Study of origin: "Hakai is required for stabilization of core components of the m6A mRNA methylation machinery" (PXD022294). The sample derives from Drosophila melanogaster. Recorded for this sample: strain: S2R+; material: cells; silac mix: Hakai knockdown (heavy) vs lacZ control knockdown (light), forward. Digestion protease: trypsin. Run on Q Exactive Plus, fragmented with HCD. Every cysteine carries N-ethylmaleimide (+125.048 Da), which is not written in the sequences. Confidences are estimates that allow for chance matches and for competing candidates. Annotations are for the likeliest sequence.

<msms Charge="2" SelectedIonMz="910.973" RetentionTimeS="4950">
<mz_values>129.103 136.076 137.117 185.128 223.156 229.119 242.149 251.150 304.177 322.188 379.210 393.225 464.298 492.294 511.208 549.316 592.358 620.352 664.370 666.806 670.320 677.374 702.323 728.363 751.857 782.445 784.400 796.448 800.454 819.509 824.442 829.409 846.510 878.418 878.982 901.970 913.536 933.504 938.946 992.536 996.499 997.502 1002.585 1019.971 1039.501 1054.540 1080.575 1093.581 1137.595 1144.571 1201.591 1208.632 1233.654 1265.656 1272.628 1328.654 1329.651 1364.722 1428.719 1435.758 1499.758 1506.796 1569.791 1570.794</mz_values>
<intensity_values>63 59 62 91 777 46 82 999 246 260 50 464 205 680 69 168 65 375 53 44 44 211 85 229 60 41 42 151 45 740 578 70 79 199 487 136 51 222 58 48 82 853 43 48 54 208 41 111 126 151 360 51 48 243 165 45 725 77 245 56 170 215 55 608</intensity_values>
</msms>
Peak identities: 251.150 [b2]; 997.502 [y9]; 223.156 [a2]; 1329.651 [y13]; 492.294 [b5]; 1570.794 [y16]; 824.442 [b9]; 393.225 [b4]; 620.352 [b7]; 1201.591 [y11]; 322.188 [b3]; 304.177 [b3-18]; 1428.719 [y14]; 1265.656 [y13-64]; 728.363 [y6]; 933.504 [y9-64]; 1506.796 [y16-64]; 677.374 [b8]; 464.298 [a5]; 1499.758 [y15]; 549.316 [b6]; 1272.628 [y12]; 1144.571 [y10]; 796.448 [a9]; 901.970 [parent-18(2+)]; 1137.595 [y11-64]; 1093.581 [b12]; 185.128 [y1]; 242.149 [y2]; 1364.722 [y14-64]; 829.409 [y7]; 592.358 [a7]; 1435.758 [y15-64]; 664.370 [y6-64]; 1208.632 [y12-64]; 992.536 [b11]; 1080.575 [y10-64]
Likeliest peptide: HIAAVGAGFPATPIM(ox)EGR(+10) 0.99
Theoretical neutral mass: 1819.9279 Da; Cleavages seen: 12 of 17; Organism: Drosophila melanogaster; Precursor neutral mass: 1819.931 Da; Residues whose order the peaks leave open: H1-I2, P10-A11, P13-E16